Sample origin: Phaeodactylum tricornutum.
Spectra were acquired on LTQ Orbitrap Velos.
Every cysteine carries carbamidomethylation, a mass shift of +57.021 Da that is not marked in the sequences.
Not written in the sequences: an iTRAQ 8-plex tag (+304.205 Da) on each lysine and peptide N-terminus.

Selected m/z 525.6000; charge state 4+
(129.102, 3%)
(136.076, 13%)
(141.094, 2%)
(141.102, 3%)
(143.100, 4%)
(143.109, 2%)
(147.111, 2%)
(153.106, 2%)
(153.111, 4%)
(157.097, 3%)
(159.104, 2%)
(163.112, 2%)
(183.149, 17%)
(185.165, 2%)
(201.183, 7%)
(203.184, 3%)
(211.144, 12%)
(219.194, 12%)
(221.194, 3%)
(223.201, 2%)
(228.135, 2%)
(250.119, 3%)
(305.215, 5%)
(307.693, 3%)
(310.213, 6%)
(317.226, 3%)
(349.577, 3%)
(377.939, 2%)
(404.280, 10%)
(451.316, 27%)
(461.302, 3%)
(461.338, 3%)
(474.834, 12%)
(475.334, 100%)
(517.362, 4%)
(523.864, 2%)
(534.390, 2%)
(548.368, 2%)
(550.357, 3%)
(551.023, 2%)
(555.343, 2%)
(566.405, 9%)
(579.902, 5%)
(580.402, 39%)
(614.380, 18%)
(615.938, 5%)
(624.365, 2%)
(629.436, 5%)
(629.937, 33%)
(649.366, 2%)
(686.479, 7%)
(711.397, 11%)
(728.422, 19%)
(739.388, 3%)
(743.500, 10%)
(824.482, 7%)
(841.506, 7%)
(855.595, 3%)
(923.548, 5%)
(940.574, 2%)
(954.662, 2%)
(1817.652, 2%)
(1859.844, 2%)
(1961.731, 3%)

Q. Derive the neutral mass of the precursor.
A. Result 2098.371 Da; calc: (m/z − 1.00728) × 4.

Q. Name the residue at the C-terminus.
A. Lysine (K).

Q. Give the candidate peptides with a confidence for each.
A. VLKPIVLNYK
Estimated confidence: 99%

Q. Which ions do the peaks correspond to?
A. 451.316: y1+, 614.380: y2+, 307.693: y2++, 728.422: y3+, 841.506: y4+, 940.574: y5+, 404.280: b1+, 517.362: b2+, 475.334: b3++, 523.864: b4++, 580.402: b5++, 629.937: b6++, 686.479: b7++, 743.500: b8++, 711.397: y3-NH3+, 824.482: y4-NH3+, 923.548: y5-NH3+, 183.149: int(PI-CO), 211.144: int(PI), 228.135: int(LN), 310.213: int(PIV), 136.076: Y immonium, 305.215: whole tag

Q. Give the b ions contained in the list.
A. b1, b2, b3, b4, b5, b6, b7 and b8.

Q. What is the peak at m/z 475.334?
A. The signal at m/z 475.334 corresponds to b3++, namely the first 3 residues (VLK), charge 2+.

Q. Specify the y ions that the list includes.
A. y1, y2, y3, y4 and y5.